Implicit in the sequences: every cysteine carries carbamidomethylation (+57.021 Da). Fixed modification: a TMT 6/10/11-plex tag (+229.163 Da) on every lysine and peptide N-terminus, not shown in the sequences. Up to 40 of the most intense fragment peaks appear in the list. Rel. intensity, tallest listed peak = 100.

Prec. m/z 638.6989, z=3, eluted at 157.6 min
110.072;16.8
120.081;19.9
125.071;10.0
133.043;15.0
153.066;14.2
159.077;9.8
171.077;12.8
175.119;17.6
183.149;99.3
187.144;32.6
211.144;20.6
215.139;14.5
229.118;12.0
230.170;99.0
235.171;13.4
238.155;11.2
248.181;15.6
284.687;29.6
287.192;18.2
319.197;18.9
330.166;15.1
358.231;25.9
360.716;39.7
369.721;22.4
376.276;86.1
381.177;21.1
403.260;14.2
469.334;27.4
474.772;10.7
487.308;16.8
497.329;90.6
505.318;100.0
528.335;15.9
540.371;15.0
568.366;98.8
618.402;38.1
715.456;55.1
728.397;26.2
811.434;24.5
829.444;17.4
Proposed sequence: GPIACTIDAAPIEK (prob. 0.99)
Modifications: only the fixed ones
Calculated monoisotopic mass: 1913.0698 Da
Mass error: +2.7 ppm
Cleavages seen: 9 of 13
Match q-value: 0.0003
Measured neutral mass: 1913.075 Da
Peaks accounted for: immonium C(cam) (133.043), internal-PI-CO (183.149), internal-TI-CO (187.144), internal-PI (211.144), internal-TI (215.139), internal-ID (229.118), tag ion (230.170), b1 (287.192), internal-TID (330.166), y4^2+ (358.231), y1 (376.276), a3 (469.334), y2-H2O (487.308), b3 (497.329), y2 (505.318), a4 (540.371), b4 (568.366), y3 (618.402), y4 (715.456), b5 (728.397), b6-H2O (811.434), b6 (829.444)

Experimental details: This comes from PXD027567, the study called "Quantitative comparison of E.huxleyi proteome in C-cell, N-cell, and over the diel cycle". The sample is from Emiliania huxleyi. The enzyme used for digestion was trypsin. Spectra from Q Exactive HF, fragmentation method HCD.